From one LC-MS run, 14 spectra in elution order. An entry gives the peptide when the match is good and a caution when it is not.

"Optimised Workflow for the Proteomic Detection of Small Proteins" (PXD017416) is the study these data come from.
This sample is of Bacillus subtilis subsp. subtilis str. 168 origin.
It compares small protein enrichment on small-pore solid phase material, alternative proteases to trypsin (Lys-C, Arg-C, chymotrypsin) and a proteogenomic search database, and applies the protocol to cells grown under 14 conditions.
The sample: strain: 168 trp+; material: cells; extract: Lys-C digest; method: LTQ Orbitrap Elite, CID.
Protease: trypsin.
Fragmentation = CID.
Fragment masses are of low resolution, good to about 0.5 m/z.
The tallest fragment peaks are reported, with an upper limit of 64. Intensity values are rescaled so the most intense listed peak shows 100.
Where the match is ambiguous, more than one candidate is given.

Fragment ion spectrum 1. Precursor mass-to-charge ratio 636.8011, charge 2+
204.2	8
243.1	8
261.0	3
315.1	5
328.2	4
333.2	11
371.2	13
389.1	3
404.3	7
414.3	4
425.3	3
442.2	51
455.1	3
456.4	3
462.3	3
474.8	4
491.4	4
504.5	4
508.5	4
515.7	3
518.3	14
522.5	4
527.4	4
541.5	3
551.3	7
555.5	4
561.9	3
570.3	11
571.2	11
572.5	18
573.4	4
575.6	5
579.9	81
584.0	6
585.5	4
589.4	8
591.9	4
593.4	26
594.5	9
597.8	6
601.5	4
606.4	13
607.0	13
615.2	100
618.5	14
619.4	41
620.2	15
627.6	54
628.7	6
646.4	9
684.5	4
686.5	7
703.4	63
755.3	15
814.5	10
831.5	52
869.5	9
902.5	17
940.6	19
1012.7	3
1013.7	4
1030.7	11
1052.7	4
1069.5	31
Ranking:
1. [Carbamyl]-AQQAQGGANAEGK	90%
Calculated monoisotopic mass: 1271.5854 Da
Precursor neutral mass: 1271.588 Da
Peak annotations: [(204.2, "y2"), (333.2, "y3"), (404.3, "y4"), (518.3, "y5"), (589.4, "y6"), (646.4, "y7"), (703.4, "y8"), (831.5, "y9"), (902.5, "y10"), (1030.7, "y11"), (579.9, "y12²⁺"), (243.1, "b2"), (371.2, "b3"), (442.2, "b4"), (570.3, "b5"), (684.5, "b7"), (755.3, "b8"), (869.5, "b9"), (940.6, "b10"), (1069.5, "b11"), (686.5, "y8-NH3"), (814.5, "y9-NH3"), (425.3, "b4-NH3"), (414.3, "a4"), (627.6, "prec-H2O²⁺")]

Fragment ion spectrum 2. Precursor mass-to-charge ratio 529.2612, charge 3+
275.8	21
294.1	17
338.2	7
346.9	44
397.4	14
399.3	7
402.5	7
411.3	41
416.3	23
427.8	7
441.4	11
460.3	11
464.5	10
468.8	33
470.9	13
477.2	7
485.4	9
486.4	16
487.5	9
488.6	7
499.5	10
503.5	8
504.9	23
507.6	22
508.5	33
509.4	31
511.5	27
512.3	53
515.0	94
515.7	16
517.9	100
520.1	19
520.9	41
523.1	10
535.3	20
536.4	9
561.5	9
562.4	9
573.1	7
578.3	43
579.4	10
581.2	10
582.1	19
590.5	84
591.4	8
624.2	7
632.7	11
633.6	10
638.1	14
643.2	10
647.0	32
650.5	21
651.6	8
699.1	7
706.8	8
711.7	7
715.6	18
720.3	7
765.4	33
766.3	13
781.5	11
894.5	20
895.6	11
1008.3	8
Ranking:
1. [Carbamyl]-IRQHNEDDAGIFK	90%
Calculated monoisotopic mass: 1584.7645 Da
Precursor neutral mass: 1584.762 Da
Peak annotations: [(294.1, "y2"), (535.3, "y5"), (765.4, "y7"), (894.5, "y8"), (1008.3, "y9"), (504.9, "y9²⁺"), (715.6, "y12²⁺"), (477.2, "y12³⁺"), (441.4, "b3"), (578.3, "b4"), (346.9, "b5²⁺"), (411.3, "b6²⁺"), (468.8, "b7²⁺"), (590.5, "b10²⁺"), (647.0, "b11²⁺"), (720.3, "b12²⁺"), (536.4, "y5 13C"), (579.4, "b4 13C"), (766.3, "y7 13C"), (895.6, "y8 13C")]

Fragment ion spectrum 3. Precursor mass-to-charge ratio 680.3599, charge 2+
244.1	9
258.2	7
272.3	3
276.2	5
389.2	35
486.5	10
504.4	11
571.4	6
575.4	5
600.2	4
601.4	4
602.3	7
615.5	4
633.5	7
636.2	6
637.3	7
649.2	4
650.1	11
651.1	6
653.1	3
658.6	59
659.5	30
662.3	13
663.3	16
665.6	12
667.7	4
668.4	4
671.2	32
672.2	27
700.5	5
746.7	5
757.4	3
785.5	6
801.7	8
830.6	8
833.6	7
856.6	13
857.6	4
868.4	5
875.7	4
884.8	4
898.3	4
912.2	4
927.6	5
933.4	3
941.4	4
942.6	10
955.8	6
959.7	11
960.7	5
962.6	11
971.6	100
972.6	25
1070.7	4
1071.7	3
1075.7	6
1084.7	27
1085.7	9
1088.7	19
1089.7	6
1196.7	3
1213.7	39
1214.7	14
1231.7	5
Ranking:
1. [Carbamidomethyl]-TLEERVADLEK	85%
2. something else	15%
Calculated monoisotopic mass: 1358.7042 Da
Precursor neutral mass: 1358.705 Da
Peak annotations: [(276.2, "y2"), (389.2, "y3"), (504.4, "y4"), (575.4, "y5"), (830.6, "y7"), (959.7, "y8"), (1088.7, "y9"), (601.4, "y10²⁺"), (272.3, "b2"), (785.5, "b6"), (856.6, "b7"), (971.6, "b8"), (1084.7, "b9"), (1213.7, "b10"), (258.2, "y2-H2O"), (942.6, "y8-NH3"), (668.4, "b5-H2O"), (1196.7, "b10-NH3"), (244.1, "a2"), (486.5, "b8²⁺ or y4-H2O"), (671.2, "prec-H2O²⁺"), (857.6, "b7 13C"), (960.7, "y8 13C"), (972.6, "b8 13C"), (1085.7, "b9 13C"), (1089.7, "y9 13C"), (1214.7, "b10 13C")]

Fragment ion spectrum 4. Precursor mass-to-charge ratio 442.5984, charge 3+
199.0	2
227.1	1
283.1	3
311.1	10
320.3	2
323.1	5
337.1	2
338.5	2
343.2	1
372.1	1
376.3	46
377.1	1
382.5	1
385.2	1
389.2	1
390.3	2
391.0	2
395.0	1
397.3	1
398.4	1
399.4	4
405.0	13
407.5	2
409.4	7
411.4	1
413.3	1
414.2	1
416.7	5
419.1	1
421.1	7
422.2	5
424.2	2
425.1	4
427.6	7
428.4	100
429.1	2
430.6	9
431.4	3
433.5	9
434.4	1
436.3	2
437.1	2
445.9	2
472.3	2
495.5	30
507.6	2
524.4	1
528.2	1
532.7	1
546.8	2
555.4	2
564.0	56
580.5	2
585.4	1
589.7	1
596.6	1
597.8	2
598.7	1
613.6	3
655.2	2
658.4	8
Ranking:
1. [Carbamyl]-GVHVFVRRSLI	80%
2. something else	20%
Precursor neutral mass: 1324.773 Da
Peak annotations: [(445.9, "y7²⁺"), (495.5, "y8²⁺"), (564.0, "y9²⁺"), (376.3, "y9³⁺"), (613.6, "y10²⁺"), (337.1, "b3")]

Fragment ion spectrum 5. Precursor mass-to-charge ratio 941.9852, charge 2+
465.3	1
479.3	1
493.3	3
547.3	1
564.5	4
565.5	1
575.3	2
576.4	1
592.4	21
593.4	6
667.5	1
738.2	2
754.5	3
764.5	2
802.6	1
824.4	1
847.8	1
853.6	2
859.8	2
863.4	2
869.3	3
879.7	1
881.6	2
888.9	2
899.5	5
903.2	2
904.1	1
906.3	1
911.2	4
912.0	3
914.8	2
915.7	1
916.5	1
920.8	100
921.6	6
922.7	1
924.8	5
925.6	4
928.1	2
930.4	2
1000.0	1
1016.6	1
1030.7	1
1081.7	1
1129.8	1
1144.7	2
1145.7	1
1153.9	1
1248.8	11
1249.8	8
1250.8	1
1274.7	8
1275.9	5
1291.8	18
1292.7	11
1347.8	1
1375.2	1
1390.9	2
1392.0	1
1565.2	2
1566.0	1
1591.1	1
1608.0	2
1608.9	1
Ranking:
1. AGNIHVPIGK[Carbamyl]VSFEDEK	90%
Calculated monoisotopic mass: 1881.9585 Da
Precursor neutral mass: 1881.956 Da
Peak annotations: [(754.5, "y6"), (1291.8, "y11"), (764.5, "y13²⁺"), (493.3, "b5"), (592.4, "b6"), (1608.0, "b15"), (1274.7, "y11-NH3"), (575.3, "b6-NH3"), (564.5, "a6"), (593.4, "b6 13C"), (1275.9, "y11-NH3 13C"), (1292.7, "y11 13C"), (1608.9, "b15 13C")]

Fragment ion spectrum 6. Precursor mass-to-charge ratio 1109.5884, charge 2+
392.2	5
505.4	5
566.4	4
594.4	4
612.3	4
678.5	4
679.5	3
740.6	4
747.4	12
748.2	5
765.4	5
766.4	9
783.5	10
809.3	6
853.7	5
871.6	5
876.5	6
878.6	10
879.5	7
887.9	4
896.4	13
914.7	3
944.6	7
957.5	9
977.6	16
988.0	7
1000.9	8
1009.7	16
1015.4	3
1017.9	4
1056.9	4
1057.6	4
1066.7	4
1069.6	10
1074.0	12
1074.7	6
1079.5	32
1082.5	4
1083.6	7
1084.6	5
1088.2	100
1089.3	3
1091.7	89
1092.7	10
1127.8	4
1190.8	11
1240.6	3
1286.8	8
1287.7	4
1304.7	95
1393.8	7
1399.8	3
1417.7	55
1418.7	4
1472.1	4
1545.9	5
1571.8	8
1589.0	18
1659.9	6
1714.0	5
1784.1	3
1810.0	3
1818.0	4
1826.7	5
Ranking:
1. SISLGTAK[Carbamyl]INVNTENQISSAK	70%
2. [Carbamyl]-SISLGTAKINVNTENQISSAK	15%
Too few site-determining ions to place the modification firmly.
Precursor neutral mass: 2217.162 Da
Peak annotations for the leading candidate: [(392.2, "y4"), (505.4, "y5"), (747.4, "y7"), (876.5, "y8"), (977.6, "y9"), (1091.7, "y10"), (1190.8, "y11"), (1304.7, "y12"), (1417.7, "y13"), (1589.0, "y14"), (1659.9, "y15"), (1818.0, "y17"), (1009.7, "y19²⁺"), (914.7, "b9"), (1127.8, "b11"), (1714.0, "b16"), (1286.8, "y12-H2O"), (1399.8, "y13-H2O"), (1571.8, "y14-NH3"), (612.3, "b7-H2O"), (783.5, "b8-H2O"), (896.4, "b9-H2O"), (1810.0, "b17-NH3"), (748.2, "y7 13C"), (1092.7, "y10 13C"), (1418.7, "y13 13C")]

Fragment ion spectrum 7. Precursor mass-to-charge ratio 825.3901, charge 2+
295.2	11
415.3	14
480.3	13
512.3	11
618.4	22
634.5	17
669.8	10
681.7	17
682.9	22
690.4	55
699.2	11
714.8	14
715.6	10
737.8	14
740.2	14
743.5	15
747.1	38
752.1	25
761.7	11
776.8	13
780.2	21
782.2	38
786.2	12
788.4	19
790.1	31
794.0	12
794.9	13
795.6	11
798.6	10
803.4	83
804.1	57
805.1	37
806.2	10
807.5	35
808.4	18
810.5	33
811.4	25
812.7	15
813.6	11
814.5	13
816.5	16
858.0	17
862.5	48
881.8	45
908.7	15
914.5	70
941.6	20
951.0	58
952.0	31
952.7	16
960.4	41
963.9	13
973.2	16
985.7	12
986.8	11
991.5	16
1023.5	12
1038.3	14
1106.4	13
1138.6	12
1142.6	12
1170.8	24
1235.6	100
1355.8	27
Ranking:
1. VADEPFEGDPLK[Carbamidomethyl]FE	70%
2. something else	30%
Precursor neutral mass: 1648.766 Da
Peak annotations: [(295.2, "y2"), (480.3, "y3"), (690.4, "y5"), (862.5, "y7"), (991.5, "y8"), (1138.6, "y9"), (1235.6, "y10"), (618.4, "y10²⁺"), (682.9, "y11²⁺"), (415.3, "b4"), (512.3, "b5"), (788.4, "b7"), (960.4, "b9"), (1355.8, "b12"), (816.5, "prec-H2O²⁺")]

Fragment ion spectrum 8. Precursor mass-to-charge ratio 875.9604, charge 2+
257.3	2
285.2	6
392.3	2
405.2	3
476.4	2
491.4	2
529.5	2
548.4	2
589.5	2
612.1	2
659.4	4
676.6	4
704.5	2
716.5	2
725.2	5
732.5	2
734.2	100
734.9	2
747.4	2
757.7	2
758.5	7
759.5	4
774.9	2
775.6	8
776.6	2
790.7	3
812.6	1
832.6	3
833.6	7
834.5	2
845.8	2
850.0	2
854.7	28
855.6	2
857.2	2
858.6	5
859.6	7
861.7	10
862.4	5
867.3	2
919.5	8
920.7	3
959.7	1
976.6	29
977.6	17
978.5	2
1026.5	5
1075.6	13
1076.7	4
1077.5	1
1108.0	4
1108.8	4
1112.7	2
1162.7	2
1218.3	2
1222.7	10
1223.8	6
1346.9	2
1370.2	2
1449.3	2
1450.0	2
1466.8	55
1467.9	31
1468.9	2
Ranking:
1. [Carbamyl]-KIPFFVGGSADLAGSNK	70%
2. K[Carbamyl]IPFFVGGSADLAGSNK	20%
Too few site-determining ions to place the modification firmly.
Precursor neutral mass: 1749.906 Da
Peak annotations for the leading candidate: [(405.2, "y4"), (476.4, "y5"), (589.5, "y6"), (704.5, "y7"), (862.4, "y9"), (919.5, "y10"), (1075.6, "y12"), (1222.7, "y13"), (612.1, "y13²⁺"), (1466.8, "y15"), (734.2, "y15²⁺"), (790.7, "y16²⁺"), (285.2, "b2"), (832.6, "b7"), (1162.7, "b11"), (1346.9, "b13"), (659.4, "b5-NH3"), (257.3, "a2"), (976.6, "y11 or b9"), (920.7, "y10 13C"), (1076.7, "y12 13C"), (1223.8, "y13 13C"), (1467.9, "y15 13C")]

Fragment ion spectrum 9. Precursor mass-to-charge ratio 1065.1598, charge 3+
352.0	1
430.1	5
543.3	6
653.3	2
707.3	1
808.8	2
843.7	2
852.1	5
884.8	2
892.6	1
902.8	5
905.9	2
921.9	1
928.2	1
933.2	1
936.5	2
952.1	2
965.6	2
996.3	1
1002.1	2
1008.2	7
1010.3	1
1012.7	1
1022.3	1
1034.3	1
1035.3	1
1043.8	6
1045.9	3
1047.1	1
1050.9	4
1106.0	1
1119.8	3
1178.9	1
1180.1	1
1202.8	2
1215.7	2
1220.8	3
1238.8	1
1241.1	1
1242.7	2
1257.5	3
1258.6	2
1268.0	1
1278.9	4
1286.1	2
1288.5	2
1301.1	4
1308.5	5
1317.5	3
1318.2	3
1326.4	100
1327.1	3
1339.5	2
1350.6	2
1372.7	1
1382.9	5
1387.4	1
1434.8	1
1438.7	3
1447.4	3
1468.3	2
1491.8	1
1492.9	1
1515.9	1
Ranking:
1. [Carbamyl]-EQELPDSNFSTVTSPNPEEHAAFEYAIK	35%
2. something else	65%
Precursor neutral mass: 3192.458 Da
Peak annotations: [(902.8, "y16²⁺"), (952.1, "y17²⁺"), (1045.9, "y19²⁺"), (1119.8, "y20²⁺"), (1326.4, "y24²⁺"), (1382.9, "y25²⁺"), (1447.4, "y26²⁺"), (430.1, "b3"), (543.3, "b4"), (1350.6, "b24²⁺")]

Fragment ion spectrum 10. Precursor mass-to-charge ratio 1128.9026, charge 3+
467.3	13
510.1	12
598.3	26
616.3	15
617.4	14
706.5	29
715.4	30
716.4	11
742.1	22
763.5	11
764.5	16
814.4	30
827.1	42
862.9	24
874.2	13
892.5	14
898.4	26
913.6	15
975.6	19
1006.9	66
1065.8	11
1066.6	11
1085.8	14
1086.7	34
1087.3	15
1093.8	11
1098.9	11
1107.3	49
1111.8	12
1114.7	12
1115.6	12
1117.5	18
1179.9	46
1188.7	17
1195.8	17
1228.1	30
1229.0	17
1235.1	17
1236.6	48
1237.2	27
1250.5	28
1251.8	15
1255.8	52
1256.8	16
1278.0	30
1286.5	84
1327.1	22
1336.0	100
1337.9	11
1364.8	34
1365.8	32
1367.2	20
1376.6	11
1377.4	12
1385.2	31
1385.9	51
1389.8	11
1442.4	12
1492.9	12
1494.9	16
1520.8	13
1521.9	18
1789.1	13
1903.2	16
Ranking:
1. [Carbamyl]-AEGTTLVVVNSVC[Carbamidomethyl]GC[Carbamidomethyl]AAGLARPAATQAVLQNDK	80%
2. something else	20%
Precursor neutral mass: 3383.686 Da
Peak annotations: [(1255.8, "y12"), (706.5, "y13²⁺"), (742.1, "y14²⁺"), (827.1, "y16²⁺"), (862.9, "y17²⁺"), (1006.9, "y20²⁺"), (1086.7, "y21²⁺"), (1179.9, "y23²⁺"), (1236.6, "y24²⁺"), (1286.5, "y25²⁺"), (1336.0, "y26²⁺"), (616.3, "b6"), (715.4, "b7"), (814.4, "b8"), (913.6, "b9"), (1065.8, "b21²⁺"), (598.3, "b6-H2O"), (898.4, "y18²⁺ or y8-NH3"), (1256.8, "y12 13C")]

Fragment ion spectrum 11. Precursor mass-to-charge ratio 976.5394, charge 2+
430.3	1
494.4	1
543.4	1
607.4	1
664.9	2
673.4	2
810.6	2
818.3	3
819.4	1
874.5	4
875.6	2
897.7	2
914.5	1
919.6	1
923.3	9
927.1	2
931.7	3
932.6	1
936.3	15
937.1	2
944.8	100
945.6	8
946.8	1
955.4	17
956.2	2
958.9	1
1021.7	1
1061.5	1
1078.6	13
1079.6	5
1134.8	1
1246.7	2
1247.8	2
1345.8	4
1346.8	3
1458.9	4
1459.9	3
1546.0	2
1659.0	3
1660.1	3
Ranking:
1. [Carbamyl]-GIIGYRDIFPAVLSLM[Oxidation]K	75%
2. something else	25%
Precursor neutral mass: 1951.064 Da
Peak annotations: [(607.4, "y5"), (874.5, "y8"), (931.7, "b8"), (1078.6, "b9"), (1246.7, "b11"), (1345.8, "b12"), (1458.9, "b13"), (1659.0, "b15"), (914.5, "b8-NH3"), (1061.5, "b9-NH3"), (875.6, "y8 13C"), (932.6, "b8 13C"), (1079.6, "b9 13C"), (1247.8, "b11 13C"), (1346.8, "b12 13C"), (1459.9, "b13 13C"), (1660.1, "b15 13C")]

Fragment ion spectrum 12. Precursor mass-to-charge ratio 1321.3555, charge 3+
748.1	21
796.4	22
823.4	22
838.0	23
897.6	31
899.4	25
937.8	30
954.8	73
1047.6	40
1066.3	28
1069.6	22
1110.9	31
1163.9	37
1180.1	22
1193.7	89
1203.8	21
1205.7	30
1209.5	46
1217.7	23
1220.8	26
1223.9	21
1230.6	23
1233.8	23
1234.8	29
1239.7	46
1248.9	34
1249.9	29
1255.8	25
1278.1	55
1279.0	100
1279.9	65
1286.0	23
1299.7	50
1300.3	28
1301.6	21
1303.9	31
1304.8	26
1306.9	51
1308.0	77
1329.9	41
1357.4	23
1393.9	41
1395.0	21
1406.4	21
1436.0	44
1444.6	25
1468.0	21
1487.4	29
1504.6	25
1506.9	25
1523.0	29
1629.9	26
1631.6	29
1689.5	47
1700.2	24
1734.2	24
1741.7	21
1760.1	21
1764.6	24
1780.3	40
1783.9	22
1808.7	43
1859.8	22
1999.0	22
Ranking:
1. YYQMDDYLGVVGPGRLASLN[Deamidated]ILEDPLNPNPVTVLSK	75%
2. YYQMDDYLGVVGPGRLASLNILEDPLNPNPVTVLSK picked at isotope +1	10%
3. YYQMDDYLGVVGPGRLASLNILEDPLN[Deamidated]PNPVTVLSK	5%
Either deamidation, or the instrument picked a heavier isotope.
Precursor neutral mass: 3961.045 Da
Peak annotations for the leading candidate: [(954.8, "y9"), (1279.0, "y12"), (1393.9, "y13"), (1523.0, "y14"), (1436.0, "y28²⁺"), (1631.6, "y31²⁺"), (1248.9, "b10"), (1220.8, "b22²⁺"), (1808.7, "b33²⁺"), (1230.6, "b10-H2O"), (1329.9, "b11-H2O"), (1249.9, "b10 13C"), (1395.0, "y13 13C")]

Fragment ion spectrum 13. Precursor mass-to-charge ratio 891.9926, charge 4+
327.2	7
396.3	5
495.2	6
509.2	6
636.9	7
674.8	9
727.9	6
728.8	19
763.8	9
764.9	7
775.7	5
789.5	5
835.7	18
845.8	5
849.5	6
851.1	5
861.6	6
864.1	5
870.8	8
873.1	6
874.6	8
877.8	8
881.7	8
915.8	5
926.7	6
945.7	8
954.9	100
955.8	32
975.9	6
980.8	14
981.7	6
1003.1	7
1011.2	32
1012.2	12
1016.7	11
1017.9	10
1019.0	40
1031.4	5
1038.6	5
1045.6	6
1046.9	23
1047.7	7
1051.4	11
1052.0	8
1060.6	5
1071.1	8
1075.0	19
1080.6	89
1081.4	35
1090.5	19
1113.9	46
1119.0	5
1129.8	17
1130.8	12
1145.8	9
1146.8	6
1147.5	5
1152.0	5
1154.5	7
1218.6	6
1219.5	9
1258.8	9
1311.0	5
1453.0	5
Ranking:
1. [Carbamyl]-ALVSVIYRALEQSALPIHAVQLIEDTSRETAK	70%
2. something else	30%
Precursor neutral mass: 3563.941 Da
Peak annotations: [(954.9, "y17²⁺"), (1011.2, "y18²⁺"), (674.8, "y18³⁺"), (1046.9, "y19²⁺"), (1090.5, "y20²⁺"), (1154.5, "y21²⁺"), (1311.0, "y24²⁺"), (980.8, "y26³⁺"), (1051.4, "y28³⁺"), (1080.6, "y29³⁺"), (327.2, "b3"), (789.5, "b7"), (945.7, "b8"), (1016.7, "b9"), (1129.8, "b10"), (1258.8, "b11"), (396.3, "b4-H2O"), (1130.8, "b10 13C")]

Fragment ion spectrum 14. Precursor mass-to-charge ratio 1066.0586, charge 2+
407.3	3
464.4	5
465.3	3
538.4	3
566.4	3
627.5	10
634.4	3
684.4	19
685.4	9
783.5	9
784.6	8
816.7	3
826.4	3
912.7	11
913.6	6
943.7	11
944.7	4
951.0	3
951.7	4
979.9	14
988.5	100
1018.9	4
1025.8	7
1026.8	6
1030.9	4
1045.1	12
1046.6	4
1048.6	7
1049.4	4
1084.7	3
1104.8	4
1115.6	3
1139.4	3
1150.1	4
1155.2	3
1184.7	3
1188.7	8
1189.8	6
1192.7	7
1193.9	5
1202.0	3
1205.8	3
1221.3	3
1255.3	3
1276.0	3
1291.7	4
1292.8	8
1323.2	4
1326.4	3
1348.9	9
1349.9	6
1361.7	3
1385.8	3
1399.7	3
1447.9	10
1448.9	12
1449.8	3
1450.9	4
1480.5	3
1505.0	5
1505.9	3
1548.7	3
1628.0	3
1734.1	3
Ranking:
1. [Carbamyl]-LPSELVNFYLEVGYGFIK	90%
Calculated monoisotopic mass: 2130.1037 Da
Precursor neutral mass: 2130.103 Da
Peak annotations: [(407.3, "y3"), (464.4, "y4"), (627.5, "y5"), (684.4, "y6"), (783.5, "y7"), (912.7, "y8"), (1025.8, "y9"), (988.5, "y17²⁺"), (943.7, "b8"), (1348.9, "b11"), (1447.9, "b12"), (1505.0, "b13"), (685.4, "y6 13C"), (913.6, "y8 13C"), (944.7, "b8 13C"), (1026.8, "y9 13C"), (1349.9, "b11 13C"), (1505.9, "b13 13C")]